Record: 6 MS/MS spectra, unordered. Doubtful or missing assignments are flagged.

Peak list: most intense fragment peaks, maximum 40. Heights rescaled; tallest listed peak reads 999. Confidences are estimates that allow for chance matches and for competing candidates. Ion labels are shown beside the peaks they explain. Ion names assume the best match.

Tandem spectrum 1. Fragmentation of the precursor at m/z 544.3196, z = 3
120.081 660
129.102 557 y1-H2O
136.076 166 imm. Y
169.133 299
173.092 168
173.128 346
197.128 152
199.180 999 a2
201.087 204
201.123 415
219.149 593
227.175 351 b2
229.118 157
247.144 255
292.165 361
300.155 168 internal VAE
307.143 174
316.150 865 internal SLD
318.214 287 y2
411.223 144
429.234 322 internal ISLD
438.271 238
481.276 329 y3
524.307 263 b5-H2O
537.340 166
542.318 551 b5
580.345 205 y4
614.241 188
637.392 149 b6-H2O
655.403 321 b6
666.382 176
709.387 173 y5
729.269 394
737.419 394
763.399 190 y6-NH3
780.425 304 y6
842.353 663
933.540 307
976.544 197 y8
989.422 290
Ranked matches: {"IISLDLPVAEVYK[Carbamyl]K": 0.85}
Bonds covered: 8 of 13; Observed mass: 1629.937 Da

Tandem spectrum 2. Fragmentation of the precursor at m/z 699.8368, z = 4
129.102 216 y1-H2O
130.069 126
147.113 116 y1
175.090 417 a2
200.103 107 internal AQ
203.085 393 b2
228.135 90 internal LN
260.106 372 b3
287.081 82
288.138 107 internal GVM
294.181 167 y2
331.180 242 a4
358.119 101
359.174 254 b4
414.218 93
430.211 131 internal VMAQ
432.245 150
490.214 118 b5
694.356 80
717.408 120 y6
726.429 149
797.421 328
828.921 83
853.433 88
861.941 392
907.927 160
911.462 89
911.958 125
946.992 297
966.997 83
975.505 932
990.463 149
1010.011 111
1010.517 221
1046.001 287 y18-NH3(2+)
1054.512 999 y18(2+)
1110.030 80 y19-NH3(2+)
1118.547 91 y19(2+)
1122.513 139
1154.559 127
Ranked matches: {"MAGVMAQC[Carbamidomethyl]GGLEC[Carbamidomethyl]M[Oxidation]LNRLAGIRD[Dehydrated]FK": 0.35}
Observed mass: 2795.318 Da

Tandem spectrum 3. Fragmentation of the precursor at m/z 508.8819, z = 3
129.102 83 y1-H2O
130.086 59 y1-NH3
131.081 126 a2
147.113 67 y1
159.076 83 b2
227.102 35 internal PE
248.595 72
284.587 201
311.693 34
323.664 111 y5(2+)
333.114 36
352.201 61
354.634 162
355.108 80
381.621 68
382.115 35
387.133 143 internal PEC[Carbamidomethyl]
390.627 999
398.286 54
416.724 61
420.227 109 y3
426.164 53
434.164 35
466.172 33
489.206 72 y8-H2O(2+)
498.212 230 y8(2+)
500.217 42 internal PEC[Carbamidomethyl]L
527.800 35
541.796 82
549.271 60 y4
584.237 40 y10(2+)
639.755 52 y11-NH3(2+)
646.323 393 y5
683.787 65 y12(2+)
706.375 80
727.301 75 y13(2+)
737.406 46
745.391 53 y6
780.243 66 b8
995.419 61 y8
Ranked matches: {"ASAQGDPDVPEC[Carbamidomethyl]LK with a calcium ion in place of two protons (+37.947 Da); the site is not settled": 0.90}
Observed mass: 1523.624 Da

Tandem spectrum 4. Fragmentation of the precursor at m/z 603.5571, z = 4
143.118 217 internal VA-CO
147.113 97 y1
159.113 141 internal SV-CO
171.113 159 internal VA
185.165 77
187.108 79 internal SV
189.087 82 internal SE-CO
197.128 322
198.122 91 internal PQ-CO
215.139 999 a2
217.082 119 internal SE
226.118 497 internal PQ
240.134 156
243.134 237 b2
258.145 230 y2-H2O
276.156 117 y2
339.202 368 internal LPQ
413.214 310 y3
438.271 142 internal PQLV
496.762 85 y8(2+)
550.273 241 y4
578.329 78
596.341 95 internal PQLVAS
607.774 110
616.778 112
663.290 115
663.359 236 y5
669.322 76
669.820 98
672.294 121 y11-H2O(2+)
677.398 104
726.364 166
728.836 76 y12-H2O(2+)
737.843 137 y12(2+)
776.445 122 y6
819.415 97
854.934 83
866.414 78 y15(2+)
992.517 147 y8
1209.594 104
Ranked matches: {"ELPQLVASVIESESEILHHEK with an aluminium ion in place of three protons (+23.958 Da); the site is not settled": 0.90}
Observed mass: 2410.199 Da

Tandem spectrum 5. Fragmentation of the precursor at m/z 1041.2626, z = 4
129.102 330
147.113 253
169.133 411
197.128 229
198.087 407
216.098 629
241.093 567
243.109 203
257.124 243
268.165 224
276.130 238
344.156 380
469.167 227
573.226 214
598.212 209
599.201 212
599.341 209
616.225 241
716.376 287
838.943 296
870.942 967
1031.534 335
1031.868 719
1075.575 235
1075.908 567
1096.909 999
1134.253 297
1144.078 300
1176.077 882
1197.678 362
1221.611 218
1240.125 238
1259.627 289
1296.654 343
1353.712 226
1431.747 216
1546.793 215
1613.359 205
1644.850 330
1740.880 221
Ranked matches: no confident match
Observed mass: 4161.021 Da

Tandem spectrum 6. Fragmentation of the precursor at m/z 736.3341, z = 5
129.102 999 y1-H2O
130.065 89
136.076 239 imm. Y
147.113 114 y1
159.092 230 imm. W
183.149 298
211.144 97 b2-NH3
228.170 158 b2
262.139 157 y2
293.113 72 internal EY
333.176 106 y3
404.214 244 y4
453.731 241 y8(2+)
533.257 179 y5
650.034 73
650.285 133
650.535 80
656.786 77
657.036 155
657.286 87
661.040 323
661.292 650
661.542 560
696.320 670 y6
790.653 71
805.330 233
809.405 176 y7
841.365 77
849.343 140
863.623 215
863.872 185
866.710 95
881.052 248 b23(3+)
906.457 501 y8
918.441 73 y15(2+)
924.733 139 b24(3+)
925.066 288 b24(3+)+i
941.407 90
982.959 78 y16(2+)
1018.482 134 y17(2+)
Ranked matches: {"KVPTSNTEGGWSC[Carbamidomethyl]SLAEYIRHNDMPIYEAADK with a potassium ion in place of a proton (+37.956 Da); the site is not settled": 0.40}
Observed mass: 3676.634 Da

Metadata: The proteins were cleaved with trypsin. Instrument: Orbitrap Exploris 480; fragmentation: HCD.